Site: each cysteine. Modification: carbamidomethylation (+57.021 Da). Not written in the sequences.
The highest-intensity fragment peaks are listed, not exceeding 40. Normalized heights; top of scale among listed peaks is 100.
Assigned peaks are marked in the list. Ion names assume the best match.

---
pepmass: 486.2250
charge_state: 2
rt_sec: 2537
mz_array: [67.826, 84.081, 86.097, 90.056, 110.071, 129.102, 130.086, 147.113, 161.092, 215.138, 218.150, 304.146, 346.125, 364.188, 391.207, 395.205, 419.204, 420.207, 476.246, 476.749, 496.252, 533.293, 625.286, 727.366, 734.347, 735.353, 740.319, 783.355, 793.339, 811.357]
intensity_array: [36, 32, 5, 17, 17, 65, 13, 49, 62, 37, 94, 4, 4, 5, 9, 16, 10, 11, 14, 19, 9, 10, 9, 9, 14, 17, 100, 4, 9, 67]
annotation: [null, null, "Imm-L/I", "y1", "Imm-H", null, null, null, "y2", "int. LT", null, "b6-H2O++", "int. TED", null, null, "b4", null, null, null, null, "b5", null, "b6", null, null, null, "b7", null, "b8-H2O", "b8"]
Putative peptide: HSGLTEDAAA [99%]
Mods: none
Formula: C39H62N12O17
Monoisotopic mass: 970.4356 Da
Protein's organism: Pseudomonas putida
Precursor neutral mass: 970.435 Da
Order not shown by the fragments: H1-L4

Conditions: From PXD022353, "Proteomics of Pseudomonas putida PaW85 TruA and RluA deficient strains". This sample is of Pseudomonas putida KT2440 origin. Sample conditions: strain: PaW85 (KT2440 isogenic); material: whole cells; genotype: wild type; medium: M9 glucose + casamino acids; time: mid-log phase. Cleavage enzyme: trypsin. Tandem mass spectra were obtained on LTQ Orbitrap XL.